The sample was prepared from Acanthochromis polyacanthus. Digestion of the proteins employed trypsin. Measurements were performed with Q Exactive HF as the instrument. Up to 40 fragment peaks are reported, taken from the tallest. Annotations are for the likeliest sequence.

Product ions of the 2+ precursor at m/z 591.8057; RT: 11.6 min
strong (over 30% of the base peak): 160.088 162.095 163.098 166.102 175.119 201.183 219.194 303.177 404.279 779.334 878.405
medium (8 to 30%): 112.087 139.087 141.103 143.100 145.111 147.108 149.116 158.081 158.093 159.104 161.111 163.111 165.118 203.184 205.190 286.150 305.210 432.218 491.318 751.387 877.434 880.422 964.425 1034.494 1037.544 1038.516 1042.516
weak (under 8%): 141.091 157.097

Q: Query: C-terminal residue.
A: Arginine (R)

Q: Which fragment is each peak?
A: y1 +R 175.119 | y2 +Q 303.177 | y3 +E 432.218 | y6 +SME 779.334 | b1 +(itraq8)-V 404.279 | b2 +S 491.318 | b4 +ME 751.387 | b5 +E 880.422 | y1-NH3 158.093 | y2-NH3 286.150 | immonium R-NH3 112.087 | intact tag 305.210

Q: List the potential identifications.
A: (itraq8)-VSMEEQR (prob. 99%)

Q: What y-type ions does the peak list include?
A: y1, y2, y3 and y6.

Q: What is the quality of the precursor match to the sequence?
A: Using the theoretical m/z of 591.8081, one obtains an error of -4.1 ppm.